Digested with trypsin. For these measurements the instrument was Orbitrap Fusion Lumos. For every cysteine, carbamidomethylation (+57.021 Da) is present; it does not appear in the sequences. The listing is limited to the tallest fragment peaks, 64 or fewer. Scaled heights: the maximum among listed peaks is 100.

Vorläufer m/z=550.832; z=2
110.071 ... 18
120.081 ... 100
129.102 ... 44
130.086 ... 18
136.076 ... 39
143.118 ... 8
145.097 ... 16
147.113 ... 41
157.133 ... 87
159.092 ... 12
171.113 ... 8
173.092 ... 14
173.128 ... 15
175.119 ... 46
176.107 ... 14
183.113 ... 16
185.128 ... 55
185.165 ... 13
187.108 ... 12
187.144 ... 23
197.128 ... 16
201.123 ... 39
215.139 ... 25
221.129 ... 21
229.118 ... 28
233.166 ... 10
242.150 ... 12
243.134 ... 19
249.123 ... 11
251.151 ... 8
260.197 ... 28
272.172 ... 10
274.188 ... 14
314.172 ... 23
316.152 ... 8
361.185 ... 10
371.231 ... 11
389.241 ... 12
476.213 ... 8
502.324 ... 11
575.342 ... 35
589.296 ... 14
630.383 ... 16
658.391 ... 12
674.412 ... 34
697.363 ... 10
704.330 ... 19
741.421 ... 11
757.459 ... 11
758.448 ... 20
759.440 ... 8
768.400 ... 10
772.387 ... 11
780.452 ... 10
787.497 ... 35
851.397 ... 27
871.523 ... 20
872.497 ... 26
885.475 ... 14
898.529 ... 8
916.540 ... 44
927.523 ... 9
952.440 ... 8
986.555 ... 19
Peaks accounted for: 147.113 = y1 | 260.197 = y2 | 389.241 = y3 | 575.342 = y5 | 674.412 = y6 | 787.497 = y7 | 916.540 = y8 | 185.128 = b2 | 314.172 = b3 | 129.102 = y1-H2O | 130.086 = y1-NH3 | 371.231 = y3-H2O | 898.529 = y8-H2O | 157.133 = a2 | 316.152 = int. SVE
Suggested sequence: ALELVSVEIK
Reliability: 99%
Other candidates: -
Modified residues: none
Elemental formula: C50H89N11O16
Bond coverage: 7 of 9
Order not shown by the fragments: A1-L2, S6-V7